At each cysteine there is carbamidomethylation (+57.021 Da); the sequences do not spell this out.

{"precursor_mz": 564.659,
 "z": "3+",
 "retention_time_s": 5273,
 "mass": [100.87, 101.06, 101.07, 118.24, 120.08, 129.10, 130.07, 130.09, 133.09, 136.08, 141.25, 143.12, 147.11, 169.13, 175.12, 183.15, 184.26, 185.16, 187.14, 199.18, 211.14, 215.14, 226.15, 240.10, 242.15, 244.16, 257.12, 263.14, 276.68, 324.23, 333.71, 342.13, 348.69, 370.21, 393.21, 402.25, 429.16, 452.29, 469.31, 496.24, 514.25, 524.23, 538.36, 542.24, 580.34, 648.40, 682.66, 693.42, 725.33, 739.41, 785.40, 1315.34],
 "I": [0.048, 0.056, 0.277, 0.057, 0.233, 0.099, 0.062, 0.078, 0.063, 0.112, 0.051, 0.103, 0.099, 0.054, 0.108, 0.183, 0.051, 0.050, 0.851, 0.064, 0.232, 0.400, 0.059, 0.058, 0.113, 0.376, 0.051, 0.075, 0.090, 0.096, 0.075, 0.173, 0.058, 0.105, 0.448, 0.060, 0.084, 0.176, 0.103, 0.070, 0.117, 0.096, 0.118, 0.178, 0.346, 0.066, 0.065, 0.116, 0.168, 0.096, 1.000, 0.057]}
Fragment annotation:
- y1+ +K, 147.11
- y2+ +P, 244.16
- y7+, 785.40
- y7++, 393.21
- y13++, 739.41
- b2+ +TL, 215.14
- b5+ +PLL, 538.36
- y1-H2O+, 129.10
- y1-NH3+, 130.09
- y2-H2O+, 226.15
- b6-H2O+, 648.40
- a2+, 187.14
- int(LP-CO), 183.15
- int(LP), 211.14
- int(LQ), 242.15
- int(QQ), 257.12
- int(LPL), 324.23
- int(PED), 342.13
- int(LQQ), 370.21
- int(PEDS), 429.16
- int(PLLQ), 452.29
- int(PEDSL), 542.24
- int(PLLQQ), 580.34
- imm Q, 101.07
Leading candidate: TLPLLQQLPEDSLPK (very likely)
Share of listed intensity explained: 71%; Cleavages seen: 5 of 14; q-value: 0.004; Neutral mass: 1690.955 Da; Residues the ladder does not order: T1-L2, P3-L5, Q6-L8, P9-L13

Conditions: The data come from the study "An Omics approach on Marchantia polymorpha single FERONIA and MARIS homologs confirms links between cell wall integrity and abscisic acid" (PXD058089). Sampled organism(s): Marchantia polymorpha. Thalli with rhizoids ground, urea/DTT extraction, chloroform-methanol precipitation, trypsin digest; pooled library SCX StageTip fractionation; EASY-nLC 1200 C18 nanoLC, Q Exactive Plus, data-dependent Top15 HCD. Sample conditions: run type: fraction series; material: thallus with rhizoids; pooled conditions: Tak-1, Tak-2, Mpfer-1, Mpmri-1; extract: strong cation exchange fractionation; fraction: SCX fraction 6. The digestion used trypsin. Fragmentation: HCD; instrument: Q Exactive Plus.